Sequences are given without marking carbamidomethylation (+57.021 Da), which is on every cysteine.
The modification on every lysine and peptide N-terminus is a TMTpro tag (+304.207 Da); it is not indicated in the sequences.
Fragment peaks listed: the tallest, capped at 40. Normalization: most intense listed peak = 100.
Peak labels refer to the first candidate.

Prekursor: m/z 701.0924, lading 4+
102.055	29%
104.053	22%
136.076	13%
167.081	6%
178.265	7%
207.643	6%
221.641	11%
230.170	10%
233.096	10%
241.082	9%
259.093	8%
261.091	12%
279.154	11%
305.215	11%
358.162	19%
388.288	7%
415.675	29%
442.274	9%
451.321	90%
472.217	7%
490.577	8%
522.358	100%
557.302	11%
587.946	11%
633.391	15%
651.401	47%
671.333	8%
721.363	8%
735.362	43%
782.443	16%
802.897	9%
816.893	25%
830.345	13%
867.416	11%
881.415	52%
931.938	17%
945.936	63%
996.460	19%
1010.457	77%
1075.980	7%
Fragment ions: no ion series assigned
First choice: no confident match
Precursor neutral mass: 2800.340 Da

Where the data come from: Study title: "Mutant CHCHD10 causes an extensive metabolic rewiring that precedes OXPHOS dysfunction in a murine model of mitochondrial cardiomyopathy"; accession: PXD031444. Organism(s): Mus musculus. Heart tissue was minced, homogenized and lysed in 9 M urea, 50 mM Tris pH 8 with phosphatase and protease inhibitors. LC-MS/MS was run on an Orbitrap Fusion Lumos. The sample: material: heart. The protease used was trypsin. The fragmentation method was HCD, and the measurements were made on Orbitrap Fusion Lumos.